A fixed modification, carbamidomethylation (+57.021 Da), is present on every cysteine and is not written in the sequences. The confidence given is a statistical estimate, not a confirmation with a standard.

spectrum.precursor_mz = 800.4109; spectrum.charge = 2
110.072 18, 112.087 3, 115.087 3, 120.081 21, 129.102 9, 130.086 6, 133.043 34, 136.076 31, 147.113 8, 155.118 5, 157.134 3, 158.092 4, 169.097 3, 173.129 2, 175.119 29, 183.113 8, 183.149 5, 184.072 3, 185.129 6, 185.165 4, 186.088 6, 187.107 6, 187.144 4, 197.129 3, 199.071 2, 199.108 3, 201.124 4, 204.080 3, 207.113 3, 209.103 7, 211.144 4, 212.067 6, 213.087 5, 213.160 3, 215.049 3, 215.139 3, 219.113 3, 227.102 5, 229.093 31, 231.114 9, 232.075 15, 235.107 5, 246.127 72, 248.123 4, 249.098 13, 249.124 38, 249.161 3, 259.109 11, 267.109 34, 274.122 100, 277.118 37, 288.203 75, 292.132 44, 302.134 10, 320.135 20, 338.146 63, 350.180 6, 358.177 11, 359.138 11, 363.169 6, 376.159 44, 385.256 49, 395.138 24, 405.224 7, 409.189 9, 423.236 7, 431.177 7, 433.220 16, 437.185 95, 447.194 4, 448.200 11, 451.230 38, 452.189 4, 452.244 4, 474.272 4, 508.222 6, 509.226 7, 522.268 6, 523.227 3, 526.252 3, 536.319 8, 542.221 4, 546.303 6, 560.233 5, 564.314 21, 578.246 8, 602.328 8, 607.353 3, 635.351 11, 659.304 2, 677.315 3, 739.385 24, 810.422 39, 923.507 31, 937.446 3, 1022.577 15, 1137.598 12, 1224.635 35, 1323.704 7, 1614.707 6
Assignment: EFVSDVIAHQADLR (firm, 99%)
Modifications: none
Calculated monoisotopic mass: 1598.8053 Da
Precursor error: +1.2 ppm
Bond coverage: 11 of 13
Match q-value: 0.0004
Precursor neutral mass: 1598.807 Da
Order taken from the database: E1-F2, A11-D12
Annotated peaks: imm H = 110.072, imm R-NH3 = 112.087, imm F = 120.081, y1-NH3 = 158.092, y1 = 175.119, a2 = 249.124, b2-H2O = 259.109, b2 = 277.118, y2 = 288.203, internal-VSD = 302.134, b3-H2O = 358.177, internal-HQAD = 452.189, y4 = 474.272, b5-H2O = 560.233, b5 = 578.246, y5 = 602.328, b6-H2O = 659.304, b6 = 677.315, y6 = 739.385, y7 = 810.422, y8 = 923.507, y9 = 1022.577, y10 = 1137.598, y11 = 1224.635, y12 = 1323.704

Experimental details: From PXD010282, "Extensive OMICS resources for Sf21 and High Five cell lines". The study covers Spodoptera frugiperda and Trichoplusia ni. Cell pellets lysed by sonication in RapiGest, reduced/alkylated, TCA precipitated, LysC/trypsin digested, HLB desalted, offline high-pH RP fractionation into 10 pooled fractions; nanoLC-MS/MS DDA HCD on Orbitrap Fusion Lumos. Sample conditions: strain: Sf21; material: cells; extract: tryptic peptides, high pH reversed-phase prefractionated; method: MaxQuant Andromeda peak list, HCD FTMS. The sample was digested using trypsin. Multiply charged fragments may be listed at their singly charged m/z, since the data were charge-deconvoluted.